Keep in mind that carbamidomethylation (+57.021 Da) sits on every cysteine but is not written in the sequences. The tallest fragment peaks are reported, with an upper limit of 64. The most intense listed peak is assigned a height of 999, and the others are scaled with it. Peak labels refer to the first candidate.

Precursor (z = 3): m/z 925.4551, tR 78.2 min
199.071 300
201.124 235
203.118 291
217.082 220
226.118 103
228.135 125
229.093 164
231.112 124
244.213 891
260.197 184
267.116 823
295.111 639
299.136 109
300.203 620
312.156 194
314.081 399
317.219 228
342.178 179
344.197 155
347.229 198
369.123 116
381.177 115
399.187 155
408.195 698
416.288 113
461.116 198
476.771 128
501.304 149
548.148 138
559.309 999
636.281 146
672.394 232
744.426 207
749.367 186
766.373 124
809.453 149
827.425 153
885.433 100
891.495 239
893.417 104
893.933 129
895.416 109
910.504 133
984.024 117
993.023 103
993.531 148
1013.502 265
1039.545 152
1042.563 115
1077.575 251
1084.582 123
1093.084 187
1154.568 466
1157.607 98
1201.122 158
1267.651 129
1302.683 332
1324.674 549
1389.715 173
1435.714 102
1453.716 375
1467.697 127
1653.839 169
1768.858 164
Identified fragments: y2 +LK 260.197; y3 +S 347.229; y5 +PD 559.309; y6 +L 672.394; y7 +H 809.453; y8 +T 910.504; y9 +E 1039.545; y10 +D 1154.568; y11 +I 1267.651; y12 +G 1324.674; y13 +E 1453.716; y15 +SL 1653.839; y15^2+ 827.425; y16 +D 1768.858; y19^2+ +GSI 1013.502; b2 +M(ox)F 295.111; b3 +I 408.195; b5 +NN 636.281; b6 +L 749.367; b8 +GS 893.417; y13-18 1435.714; b2-64 231.112; b3-64 344.197; a2 267.116; int. SI 201.124; int. IN 228.135; int. NN 229.093; int. INN 342.178
Likeliest peptide: M(ox)FINNLGSIDSLEGIDETHLPDSLK
Confidence in the match: 99%
PTMs: oxidation on M1 | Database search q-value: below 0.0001 | Neutral mass: 2773.343 Da | Residues whose order the peaks leave open: M1-F2, G7-S8, S11-L12, P21-D22, L24-K25

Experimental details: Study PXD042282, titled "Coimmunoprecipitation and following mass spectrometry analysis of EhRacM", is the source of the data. Derived from Entamoeba histolytica HM-1:IMSS. Digestion enzyme: trypsin. Instrument: Orbitrap Fusion Lumos.